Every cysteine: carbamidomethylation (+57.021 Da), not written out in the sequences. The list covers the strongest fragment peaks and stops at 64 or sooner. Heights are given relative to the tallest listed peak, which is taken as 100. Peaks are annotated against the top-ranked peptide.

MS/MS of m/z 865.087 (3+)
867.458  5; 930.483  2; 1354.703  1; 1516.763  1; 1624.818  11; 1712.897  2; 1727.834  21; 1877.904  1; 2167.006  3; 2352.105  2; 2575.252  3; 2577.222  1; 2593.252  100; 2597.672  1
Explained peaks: 930.483 [y7], 2167.006 [y18], 1877.904 [b16], 2593.252 [prec]
Likeliest peptide: LEAIHTDHQGEMTSLK(hib)EHFGAR
Confidence: 0.35

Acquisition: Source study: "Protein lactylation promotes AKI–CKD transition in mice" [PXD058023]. Sample: Mus musculus. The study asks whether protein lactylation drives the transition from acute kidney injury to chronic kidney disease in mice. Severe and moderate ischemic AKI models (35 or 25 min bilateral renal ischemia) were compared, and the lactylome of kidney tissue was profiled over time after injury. The sample: material: kidney. For digestion, trypsin was used. Measurements were performed with timsTOF Pro as the instrument. Processing: isotope clusters collapsed and converted to charge 1; other peaks left as measured.